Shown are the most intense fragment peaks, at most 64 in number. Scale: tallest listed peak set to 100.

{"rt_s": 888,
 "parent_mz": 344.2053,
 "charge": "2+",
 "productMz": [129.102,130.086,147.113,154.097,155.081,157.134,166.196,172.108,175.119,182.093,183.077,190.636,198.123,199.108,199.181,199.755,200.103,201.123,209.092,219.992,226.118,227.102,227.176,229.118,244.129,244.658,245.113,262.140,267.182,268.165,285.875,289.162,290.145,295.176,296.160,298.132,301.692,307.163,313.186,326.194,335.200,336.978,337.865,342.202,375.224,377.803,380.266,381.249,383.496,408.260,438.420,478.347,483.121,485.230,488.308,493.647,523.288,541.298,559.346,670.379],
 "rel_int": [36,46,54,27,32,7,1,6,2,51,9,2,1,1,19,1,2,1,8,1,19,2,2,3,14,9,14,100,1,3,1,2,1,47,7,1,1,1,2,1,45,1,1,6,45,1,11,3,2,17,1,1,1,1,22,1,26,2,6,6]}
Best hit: AAGIIDK
P(correct): 85%
Other contenders: nothing close
Modifications: none
Formula: C30H54N8O10
Neutral mass: 686.396 Da
Residues whose order the peaks leave open: A1-G3
Fragment ions:
mz,ion
129.102,y1-H2O
130.086,y1-NH3
147.113,y1
172.108,a3
182.093,b3-H2O
199.181,int. II-CO
200.103,b3
201.123,int. ID-CO
227.176,int. II
229.118,int. ID
244.129,y2-H2O
244.658,y4++
245.113,y2-NH3
262.140,y2
295.176,b4-H2O
313.186,b4
335.200,parent-H2O++
342.202,int. IID
375.224,y3
408.260,b5-H2O
488.308,y4
523.288,b6-H2O
541.298,b6

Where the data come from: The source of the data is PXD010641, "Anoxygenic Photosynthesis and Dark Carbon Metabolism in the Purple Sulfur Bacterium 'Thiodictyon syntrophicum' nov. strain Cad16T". Species sampled: Candidatus Thiodictyon syntrophicum str. Cad16. Conditions of this sample: strain: Cad16T; genome: GCA_002813775.1; material: cells from in situ dialysis bag culture; medium: autotrophic Pfennig's medium II; setting: Lake Cadagno chemocline, in situ. The digestion used trypsin. Spectra were acquired by HCD fragmentation; the instrument was Q Exactive.